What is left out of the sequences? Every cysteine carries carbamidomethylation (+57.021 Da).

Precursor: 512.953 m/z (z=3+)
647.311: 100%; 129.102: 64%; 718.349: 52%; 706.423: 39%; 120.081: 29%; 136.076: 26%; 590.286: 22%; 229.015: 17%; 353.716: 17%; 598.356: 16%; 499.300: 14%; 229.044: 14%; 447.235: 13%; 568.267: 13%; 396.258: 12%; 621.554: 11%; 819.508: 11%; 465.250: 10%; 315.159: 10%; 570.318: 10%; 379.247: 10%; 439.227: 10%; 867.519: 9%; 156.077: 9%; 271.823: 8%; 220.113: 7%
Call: KLHLVDLAGSERQA - 90%
Mods: none
Cleavages seen: 5 of 13
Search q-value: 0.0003
Organism: Homo sapiens
Precursor neutral mass: 1535.837 Da
Order not fixed by the main ion series: K1-H3, L4-D6, S10-A14
Peak annotations: 353.716 -> b6++, 379.247 -> b3, 590.286 -> y5, 647.311 -> y6, 706.423 -> b6, 718.349 -> y7, 819.508 -> b7

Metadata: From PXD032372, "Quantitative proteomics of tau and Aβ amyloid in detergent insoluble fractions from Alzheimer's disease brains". The sample comes from Homo sapiens. Experimental condition: material: frontal cortex; clinical group: Alzheimer's disease. Proteins were proteolysed with Lys-N. Acquisition: HCD on Orbitrap Eclipse.